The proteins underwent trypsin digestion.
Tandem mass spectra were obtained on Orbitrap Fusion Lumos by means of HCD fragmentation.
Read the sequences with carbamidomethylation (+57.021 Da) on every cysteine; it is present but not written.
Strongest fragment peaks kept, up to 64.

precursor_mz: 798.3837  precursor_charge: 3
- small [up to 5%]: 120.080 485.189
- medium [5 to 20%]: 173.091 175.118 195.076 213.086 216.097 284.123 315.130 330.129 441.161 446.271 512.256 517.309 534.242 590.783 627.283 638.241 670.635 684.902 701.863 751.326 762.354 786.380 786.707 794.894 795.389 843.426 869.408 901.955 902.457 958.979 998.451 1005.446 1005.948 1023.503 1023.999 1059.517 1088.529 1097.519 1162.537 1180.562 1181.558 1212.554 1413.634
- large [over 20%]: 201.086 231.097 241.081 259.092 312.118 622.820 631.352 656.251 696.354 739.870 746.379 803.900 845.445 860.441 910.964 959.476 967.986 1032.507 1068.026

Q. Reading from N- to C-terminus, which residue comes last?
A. R (arginine).

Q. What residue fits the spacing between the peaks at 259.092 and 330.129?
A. Delta = 71.037; match: alanine (A) (residue mass 71.037).

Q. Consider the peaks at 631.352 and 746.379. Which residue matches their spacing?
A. The match is aspartate (D): gap 115.027, residue mass 115.027.

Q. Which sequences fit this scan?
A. EEAENTLQSFRQDVDNASLAR
How sure: 0.99

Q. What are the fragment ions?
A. 120.080 (immonium F); 173.091 (int(EA-CO)); 175.118 (y1); 201.086 (int(EA)); 216.097 (int(NT)); 231.097 (a2); 241.081 (b2-H2O); 259.092 (b2); 312.118 (b3-H2O); 315.130 (int(AEN)); 330.129 (b3); 441.161 (b4-H2O); 446.271 (y4); 517.309 (y5); 622.820 (y11++); 631.352 (y6); 656.251 (b6-H2O); 696.354 (y12++); 739.870 (y13++); 746.379 (y7); 794.894 (y14-H2O++); 795.389 (y14-NH3++); 803.900 (y14++); 845.445 (y8); 860.441 (y15++); 901.955 (y16-H2O++); 902.457 (y16-NH3++); 910.964 (y16++); 958.979 (y17-H2O++); 959.476 (y17-NH3++); 967.986 (y17++); 1023.503 (y18-H2O++); 1023.999 (y18-NH3++); 1032.507 (y18++); 1059.517 (y19-NH3++); 1068.026 (y19++); 1088.529 (y10)

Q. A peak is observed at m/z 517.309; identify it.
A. The peak at m/z 517.309 comes from y5, that is, the last 5 residues (ASLAR), charge 1+.

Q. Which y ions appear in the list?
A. y1, y4, y5, y6, y7, y8, y10, y11, y12, y13, y14, y15, y16, y17, y18 and y19.